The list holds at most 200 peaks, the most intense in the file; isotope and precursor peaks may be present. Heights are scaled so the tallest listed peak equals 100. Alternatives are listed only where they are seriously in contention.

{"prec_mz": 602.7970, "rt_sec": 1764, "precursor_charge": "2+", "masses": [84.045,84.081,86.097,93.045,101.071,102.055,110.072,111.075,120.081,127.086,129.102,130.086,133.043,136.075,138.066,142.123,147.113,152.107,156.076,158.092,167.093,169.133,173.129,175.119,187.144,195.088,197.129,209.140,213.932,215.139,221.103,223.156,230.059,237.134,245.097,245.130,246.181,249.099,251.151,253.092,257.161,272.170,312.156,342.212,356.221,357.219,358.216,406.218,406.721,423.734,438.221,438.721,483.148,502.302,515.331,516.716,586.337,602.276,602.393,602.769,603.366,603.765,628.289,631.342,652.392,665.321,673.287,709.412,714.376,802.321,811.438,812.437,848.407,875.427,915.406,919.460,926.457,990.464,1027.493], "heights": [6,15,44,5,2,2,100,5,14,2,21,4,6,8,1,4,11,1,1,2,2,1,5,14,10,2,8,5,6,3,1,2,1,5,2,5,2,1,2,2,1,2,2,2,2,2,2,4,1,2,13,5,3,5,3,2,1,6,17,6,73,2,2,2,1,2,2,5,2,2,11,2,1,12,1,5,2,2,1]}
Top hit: LTDPM[Oxidation]ENQLK (0.98)
PTMs: oxidation on M5
Intensity explained: 34%
Backbone bonds with an ion: 5 of 9
Source protein: Uncharacterized protein (DPMN_178320, A0A9D4IIK2)
Protein's organism: Dreissena polymorpha
Observed mass: 1203.579 Da
Order not shown by the fragments: L1-T2, P4-M5, N7-L9
Matched peaks:
y1: 147.113
y4: 502.302
y5: 631.342
y7: 875.427
y7++: 438.221
y8: 990.464
b2: 215.139
y1-H2O: 129.102
y1-NH3: 130.086
y6-CH4SO: 714.376
y7-CH4SO: 811.438
y7-CH4SO++: 406.218
y8-CH4SO: 926.457
b2-H2O: 197.129
b3-H2O: 312.156
a2: 187.144
imm(E-H2O): 84.045
imm(K-NH3): 84.081
imm(L/I): 86.097
imm(Q): 101.071
imm(E): 102.055
y7-CH4SO++ isotope: 406.721
y7++ isotope: 438.721
y7-CH4SO isotope: 812.437

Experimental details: The sample analysed here came from Dreissena polymorpha. For digestion, trypsin was used. Spectrometer: Q Exactive HF.